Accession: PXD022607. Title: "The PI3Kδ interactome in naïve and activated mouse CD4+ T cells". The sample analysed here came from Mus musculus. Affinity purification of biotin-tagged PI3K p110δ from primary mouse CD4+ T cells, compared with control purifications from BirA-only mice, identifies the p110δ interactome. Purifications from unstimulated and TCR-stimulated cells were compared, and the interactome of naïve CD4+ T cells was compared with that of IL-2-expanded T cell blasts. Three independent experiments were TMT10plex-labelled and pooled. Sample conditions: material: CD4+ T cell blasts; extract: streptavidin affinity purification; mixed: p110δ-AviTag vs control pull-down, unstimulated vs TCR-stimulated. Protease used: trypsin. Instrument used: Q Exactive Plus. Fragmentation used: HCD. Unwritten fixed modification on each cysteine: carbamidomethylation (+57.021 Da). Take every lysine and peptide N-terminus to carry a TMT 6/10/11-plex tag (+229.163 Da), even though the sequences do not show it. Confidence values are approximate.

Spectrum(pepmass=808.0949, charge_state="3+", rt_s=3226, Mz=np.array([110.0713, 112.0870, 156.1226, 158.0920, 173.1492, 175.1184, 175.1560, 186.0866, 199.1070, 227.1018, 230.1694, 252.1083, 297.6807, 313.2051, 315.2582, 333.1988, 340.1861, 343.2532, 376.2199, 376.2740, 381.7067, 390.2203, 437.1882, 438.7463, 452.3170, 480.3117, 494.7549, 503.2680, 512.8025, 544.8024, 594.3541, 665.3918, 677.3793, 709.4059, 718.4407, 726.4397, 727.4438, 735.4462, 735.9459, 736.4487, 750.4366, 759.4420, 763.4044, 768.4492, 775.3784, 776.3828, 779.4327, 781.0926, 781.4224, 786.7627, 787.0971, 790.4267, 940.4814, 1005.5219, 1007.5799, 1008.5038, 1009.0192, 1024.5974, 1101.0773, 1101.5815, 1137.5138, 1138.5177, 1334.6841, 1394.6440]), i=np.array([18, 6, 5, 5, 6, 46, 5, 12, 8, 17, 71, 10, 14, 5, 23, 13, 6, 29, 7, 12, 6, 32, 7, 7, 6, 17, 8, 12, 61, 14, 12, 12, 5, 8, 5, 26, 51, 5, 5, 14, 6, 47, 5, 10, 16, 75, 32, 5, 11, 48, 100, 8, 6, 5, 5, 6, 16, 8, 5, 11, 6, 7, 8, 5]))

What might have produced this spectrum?
IHNANPELTDGQIQAM(+15.99)LRR
Probability correct: 99%
Other possibilities: none

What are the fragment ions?
  175.1184 y1
  790.4267 y6
  544.8024 y9^2+
  343.2532 b1
  480.3117 b2
  594.3541 b3
  297.6807 b3^2+
  665.3918 b4
  333.1988 b4^2+
  779.4327 b5
  390.2203 b5^2+
  438.7463 b6^2+
  1005.5219 b7
  503.2680 b7^2+
  1334.6841 b10
  158.0920 y1-NH3
  726.4397 y6-CH4SO
  1024.5974 y9-CH4SO
  512.8025 y9-CH4SO^2+
  381.7067 b5-NH3^2+
  494.7549 b7-NH3^2+
  1101.5815 b8-NH3
  315.2582 a1
  452.3170 a2
  786.7627 precursor-CH4SO^3+
  340.1861 int PEL
  437.1882 int HNAN
  110.0713 immonium H
  112.0870 immonium R-NH3
  230.1694 intact tag
  787.0971 precursor-CH4SO^3+ 13C

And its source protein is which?
Acetyl-CoA carboxylase 1 (Acaca, Q5SWU9), residues 2231 to 2249.

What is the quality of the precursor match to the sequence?
Calculated m/z 808.0989 implies an error of -5.0 ppm.

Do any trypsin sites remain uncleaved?
1 missed: after R18.

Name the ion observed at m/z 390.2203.
The peak at m/z 390.2203 belongs to b5^2+, i.e. the first 5 residues (IHNAN), charge 2+.